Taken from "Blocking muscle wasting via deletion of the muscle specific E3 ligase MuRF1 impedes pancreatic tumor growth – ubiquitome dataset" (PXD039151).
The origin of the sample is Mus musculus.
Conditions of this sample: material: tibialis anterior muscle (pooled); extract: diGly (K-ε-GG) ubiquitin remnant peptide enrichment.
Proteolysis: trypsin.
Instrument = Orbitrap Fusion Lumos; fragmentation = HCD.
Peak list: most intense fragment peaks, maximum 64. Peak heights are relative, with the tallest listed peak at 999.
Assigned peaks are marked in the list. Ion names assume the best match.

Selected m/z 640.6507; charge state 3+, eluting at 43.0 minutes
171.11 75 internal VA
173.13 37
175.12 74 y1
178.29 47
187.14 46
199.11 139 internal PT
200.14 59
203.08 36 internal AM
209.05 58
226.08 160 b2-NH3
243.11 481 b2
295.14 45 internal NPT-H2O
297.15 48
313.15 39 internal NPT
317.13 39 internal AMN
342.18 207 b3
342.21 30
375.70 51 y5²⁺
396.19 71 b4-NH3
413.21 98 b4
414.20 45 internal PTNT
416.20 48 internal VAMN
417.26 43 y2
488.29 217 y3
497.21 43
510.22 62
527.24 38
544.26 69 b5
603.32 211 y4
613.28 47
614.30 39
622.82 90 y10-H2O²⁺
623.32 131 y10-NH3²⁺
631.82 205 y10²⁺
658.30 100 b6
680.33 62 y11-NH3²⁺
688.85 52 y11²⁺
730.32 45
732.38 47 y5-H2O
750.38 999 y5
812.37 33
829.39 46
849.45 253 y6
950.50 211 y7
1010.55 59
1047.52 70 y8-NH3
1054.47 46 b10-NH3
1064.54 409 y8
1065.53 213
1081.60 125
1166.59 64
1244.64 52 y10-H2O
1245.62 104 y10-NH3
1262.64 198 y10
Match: NQVAMNPTNTVFDAK(gg)R
Match confidence: 0.99
Other contenders: none in contention
Molecular formula: C80H130N26O27S
Precursor error: -0.9 ppm
Bond coverage: 13 of 15
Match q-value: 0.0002
Source protein: Heat shock cognate 71 kDa protein (Hspa8, P63017)
Position in protein: 57-72
Organism: Mus musculus
Observed mass: 1918.930 Da